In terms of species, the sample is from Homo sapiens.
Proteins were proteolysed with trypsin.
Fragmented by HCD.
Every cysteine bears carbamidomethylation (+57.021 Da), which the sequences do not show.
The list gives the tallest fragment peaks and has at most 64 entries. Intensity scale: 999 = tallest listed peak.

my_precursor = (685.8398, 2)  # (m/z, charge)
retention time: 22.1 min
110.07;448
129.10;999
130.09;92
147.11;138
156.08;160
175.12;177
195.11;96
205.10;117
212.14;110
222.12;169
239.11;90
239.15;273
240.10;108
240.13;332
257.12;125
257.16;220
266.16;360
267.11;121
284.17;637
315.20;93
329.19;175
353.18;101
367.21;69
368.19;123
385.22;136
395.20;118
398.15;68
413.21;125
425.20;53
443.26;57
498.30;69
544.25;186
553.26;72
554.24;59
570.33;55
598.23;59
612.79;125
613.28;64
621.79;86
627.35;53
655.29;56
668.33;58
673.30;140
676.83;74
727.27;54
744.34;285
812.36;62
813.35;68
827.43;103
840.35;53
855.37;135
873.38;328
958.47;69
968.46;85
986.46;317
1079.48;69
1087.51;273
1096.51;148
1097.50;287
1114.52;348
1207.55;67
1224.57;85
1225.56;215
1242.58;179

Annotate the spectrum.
{"y1": 147.11, "y2": 284.17, "y3": 413.21, "y4": 544.25, "y5": 673.30, "y6": 744.34, "y7": 873.38, "y8": 986.46, "y9": 1114.52, "y10": 1242.58, "y10++": 621.79, "b2": 257.16, "b3": 385.22, "b4": 498.30, "b5": 627.35, "b7": 827.43, "b8": 958.47, "b9": 1087.51, "b10": 1224.57, "b10++": 612.79, "y1-H2O": 129.10, "y1-NH3": 130.09, "y2-H2O": 266.16, "y3-H2O": 395.20, "y5-H2O": 655.29, "y7-H2O": 855.37, "y8-H2O": 968.46, "y9-H2O": 1096.51, "y9-NH3": 1097.50, "y10-NH3": 1225.56, "y10-NH3++": 613.28, "b2-H2O": 239.15, "b2-NH3": 240.13, "b3-H2O": 367.21, "b3-NH3": 368.19, "b10-NH3": 1207.55, "p-H2O++": 676.83, "EH-CO internal": 239.11, "QQ internal": 257.12, "EH internal": 267.11, "MEH internal": 398.15, "immonium H": 110.07}

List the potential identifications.
KQQLEAEMEHK
Confidence: secure